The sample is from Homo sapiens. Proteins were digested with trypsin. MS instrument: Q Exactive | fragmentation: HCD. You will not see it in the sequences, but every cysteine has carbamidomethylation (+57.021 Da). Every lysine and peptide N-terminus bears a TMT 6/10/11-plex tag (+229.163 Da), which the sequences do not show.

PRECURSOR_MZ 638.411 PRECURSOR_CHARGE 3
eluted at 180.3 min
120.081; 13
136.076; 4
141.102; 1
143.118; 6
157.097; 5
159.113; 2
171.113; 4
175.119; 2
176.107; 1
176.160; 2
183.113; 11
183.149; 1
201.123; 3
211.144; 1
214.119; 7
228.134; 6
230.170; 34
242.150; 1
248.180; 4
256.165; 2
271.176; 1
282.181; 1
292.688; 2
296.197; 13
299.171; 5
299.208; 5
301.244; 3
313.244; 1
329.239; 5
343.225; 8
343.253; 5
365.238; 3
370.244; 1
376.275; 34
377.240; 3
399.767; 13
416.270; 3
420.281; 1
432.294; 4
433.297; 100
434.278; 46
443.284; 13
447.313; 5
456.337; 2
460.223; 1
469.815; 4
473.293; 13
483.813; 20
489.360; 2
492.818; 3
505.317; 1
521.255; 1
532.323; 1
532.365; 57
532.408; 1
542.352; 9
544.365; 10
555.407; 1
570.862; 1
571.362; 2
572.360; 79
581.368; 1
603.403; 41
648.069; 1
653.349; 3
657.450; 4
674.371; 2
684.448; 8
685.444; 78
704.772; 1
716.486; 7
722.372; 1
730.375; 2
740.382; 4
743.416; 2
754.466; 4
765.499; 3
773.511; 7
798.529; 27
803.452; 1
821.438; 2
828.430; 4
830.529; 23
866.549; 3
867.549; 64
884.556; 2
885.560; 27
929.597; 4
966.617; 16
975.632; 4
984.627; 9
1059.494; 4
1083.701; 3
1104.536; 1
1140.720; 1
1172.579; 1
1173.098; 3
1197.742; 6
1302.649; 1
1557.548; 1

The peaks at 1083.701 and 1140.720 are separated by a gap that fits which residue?
The peaks are 57.019 apart, matching glycine (G) with residue mass 57.021.

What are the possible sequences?
VSGVILSVVGGLAVGK
Chance of being right: 99%
Alternative assignments: n/a

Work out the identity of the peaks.
- 376.275: y1 +K
- 433.297: y2 +G
- 532.365: y3 +V
- 603.403: y4 +A
- 716.486: y5 +L
- 773.511: y6 +G
- 830.529: y7 +G
- 929.597: y8 +V
- 329.239: b1 +V
- 416.270: b2 +S
- 473.293: b3 +G
- 572.360: b4 +V
- 685.444: b5 +I
- 798.529: b6 +L
- 885.560: b7 +S
- 984.627: b8 +V
- 1083.701: b9 +V
- 1140.720: b10 +G
- 1197.742: b11 +G
- 867.549: b7-H2O
- 966.617: b8-H2O
- 301.244: a1
- 544.365: a4
- 657.450: a5
- 143.118: int GL-CO
- 157.097: int GV
- 171.113: int GL
- 183.113: int LS-H2O
- 201.123: int LS
- 214.119: int VGG
- 228.134: int GGL
- 242.150: int GLA
- 256.165: int VVG
- 299.171: int GGLA
- 230.170: intact tag

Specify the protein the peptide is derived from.
H(+)/Cl(-) exchange transporter 7 (CLCN7, P51798), residues 231 to 246.

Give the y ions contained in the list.
y1, y2, y3, y4, y5, y6, y7 and y8.

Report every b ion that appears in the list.
b1, b2, b3, b4, b5, b6, b7, b8, b9, b10 and b11.